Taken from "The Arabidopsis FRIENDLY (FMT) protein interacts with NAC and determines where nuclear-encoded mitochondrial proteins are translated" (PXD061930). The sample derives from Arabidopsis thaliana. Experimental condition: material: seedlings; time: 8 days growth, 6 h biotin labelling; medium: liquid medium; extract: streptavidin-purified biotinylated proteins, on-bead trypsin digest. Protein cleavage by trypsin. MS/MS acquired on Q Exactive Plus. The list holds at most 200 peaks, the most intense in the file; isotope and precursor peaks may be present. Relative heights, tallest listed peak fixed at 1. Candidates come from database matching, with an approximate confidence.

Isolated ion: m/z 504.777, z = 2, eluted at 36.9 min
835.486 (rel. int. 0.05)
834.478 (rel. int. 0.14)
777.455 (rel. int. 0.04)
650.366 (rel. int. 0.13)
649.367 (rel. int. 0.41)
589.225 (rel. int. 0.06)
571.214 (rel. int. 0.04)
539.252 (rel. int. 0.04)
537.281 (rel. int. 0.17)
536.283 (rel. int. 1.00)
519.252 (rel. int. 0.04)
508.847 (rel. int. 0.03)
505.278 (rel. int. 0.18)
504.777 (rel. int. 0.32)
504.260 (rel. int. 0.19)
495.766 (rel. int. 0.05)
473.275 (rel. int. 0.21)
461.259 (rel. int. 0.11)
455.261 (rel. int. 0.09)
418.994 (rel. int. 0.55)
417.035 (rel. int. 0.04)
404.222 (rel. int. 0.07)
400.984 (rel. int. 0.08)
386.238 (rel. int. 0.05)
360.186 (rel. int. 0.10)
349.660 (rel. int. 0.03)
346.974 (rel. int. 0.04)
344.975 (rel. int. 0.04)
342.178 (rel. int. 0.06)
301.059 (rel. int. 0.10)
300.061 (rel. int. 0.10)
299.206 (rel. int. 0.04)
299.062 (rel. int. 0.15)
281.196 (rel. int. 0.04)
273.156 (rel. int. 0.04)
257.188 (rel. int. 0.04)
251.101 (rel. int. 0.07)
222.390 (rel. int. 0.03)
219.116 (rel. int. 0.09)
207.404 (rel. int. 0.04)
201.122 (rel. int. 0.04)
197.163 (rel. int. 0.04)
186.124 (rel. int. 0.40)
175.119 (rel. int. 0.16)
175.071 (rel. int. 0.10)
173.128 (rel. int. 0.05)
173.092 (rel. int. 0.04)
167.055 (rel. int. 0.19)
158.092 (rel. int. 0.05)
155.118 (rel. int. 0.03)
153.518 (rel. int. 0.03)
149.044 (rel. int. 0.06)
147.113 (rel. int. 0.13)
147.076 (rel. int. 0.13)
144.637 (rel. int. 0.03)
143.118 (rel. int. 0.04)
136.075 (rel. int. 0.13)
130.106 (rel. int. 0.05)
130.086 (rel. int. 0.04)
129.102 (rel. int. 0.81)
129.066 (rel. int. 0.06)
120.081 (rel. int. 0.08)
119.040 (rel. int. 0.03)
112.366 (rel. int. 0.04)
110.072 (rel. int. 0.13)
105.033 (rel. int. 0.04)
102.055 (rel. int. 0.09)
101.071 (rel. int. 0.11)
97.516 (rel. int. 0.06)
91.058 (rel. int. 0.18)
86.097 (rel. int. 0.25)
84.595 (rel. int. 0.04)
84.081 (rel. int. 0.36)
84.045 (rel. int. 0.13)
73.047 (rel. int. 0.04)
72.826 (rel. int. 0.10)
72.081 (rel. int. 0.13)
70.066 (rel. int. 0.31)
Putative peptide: SSGKLPYTR
Confidence: confident, 99%
Molecular formula: C44H73N13O14
Matched intensity: 48%
Cleavages seen: 6 of 8
Neutral mass: 1007.539 Da
Residues whose order the peaks leave open: P6-T8
Fragment assignments: 70.066 [imm. P]; 84.081 [imm. K-NH3]; 86.097 [imm. L/I]; 136.075 [imm. Y]; 147.076 [a2+]; 158.092 [y1-NH3+]; 175.071 [b2+]; 175.119 [y1+]; 273.156 [internal SGK]; 299.206 [internal GKL]; 342.178 [b4-H2O+]; 360.186 [b4+]; 386.238 [internal SGKL]; 455.261 [b5-H2O+]; 461.259 [y8++]; 473.275 [b5+]; 495.766 [p-H2O++]; 504.777 [p++]; 505.278 [p++ 13C]; 519.252 [y4-NH3+]; 536.283 [y4+]; 537.281 [y4+ 13C]; 649.367 [y5+]; 650.366 [y5+ 13C]; 777.455 [y6+]; 834.478 [y7+]; 835.486 [y7+ 13C]